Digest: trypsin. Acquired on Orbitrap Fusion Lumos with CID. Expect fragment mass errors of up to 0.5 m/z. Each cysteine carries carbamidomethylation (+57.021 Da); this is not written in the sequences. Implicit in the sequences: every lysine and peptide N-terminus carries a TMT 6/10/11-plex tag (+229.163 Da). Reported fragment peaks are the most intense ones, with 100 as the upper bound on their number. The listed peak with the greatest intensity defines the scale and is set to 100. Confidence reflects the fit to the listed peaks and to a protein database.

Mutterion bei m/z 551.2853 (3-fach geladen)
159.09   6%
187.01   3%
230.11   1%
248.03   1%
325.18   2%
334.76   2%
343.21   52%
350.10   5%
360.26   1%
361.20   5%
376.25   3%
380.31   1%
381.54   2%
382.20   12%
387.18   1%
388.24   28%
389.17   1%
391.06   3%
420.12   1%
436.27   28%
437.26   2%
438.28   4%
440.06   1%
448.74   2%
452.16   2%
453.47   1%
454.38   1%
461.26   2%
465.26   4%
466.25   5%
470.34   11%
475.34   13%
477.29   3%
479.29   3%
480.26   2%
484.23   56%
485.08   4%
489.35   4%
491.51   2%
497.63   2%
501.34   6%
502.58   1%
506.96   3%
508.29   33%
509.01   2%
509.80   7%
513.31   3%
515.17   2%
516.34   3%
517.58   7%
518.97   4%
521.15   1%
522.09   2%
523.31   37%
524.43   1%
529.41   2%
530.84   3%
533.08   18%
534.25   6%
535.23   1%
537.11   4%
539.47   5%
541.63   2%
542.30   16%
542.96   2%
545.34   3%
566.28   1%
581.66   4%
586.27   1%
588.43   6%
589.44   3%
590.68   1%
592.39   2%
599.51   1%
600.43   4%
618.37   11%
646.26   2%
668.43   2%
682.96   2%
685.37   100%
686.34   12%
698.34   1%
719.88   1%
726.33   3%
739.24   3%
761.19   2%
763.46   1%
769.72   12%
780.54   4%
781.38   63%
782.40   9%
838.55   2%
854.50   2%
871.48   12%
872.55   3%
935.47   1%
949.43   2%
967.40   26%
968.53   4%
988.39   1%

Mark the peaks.
y5	685.37
b5	781.38
b6^2	484.23
y5^2 or y2-H2O	343.21
y6^2	436.27
b6	967.40
b7^2	533.08
y3	475.34
y5 13C	686.34
b5-H2O^2	382.20
y6	871.48
b4	618.37
b5 13C	782.40
immonium W	159.09
y4	588.43
y2	361.20
a3	489.35
b6 13C	968.53
b4-H2O	600.43
y6 13C	872.55

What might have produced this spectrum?
* DTATYWPLNWR - secure, 99%

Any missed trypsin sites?
Missed cleavages: none.

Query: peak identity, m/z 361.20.
The peak at m/z 361.20 is assigned to y2, which represents the last 2 residues (WR), charge 1+.

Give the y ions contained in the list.
y2, y3, y4, y5 and y6.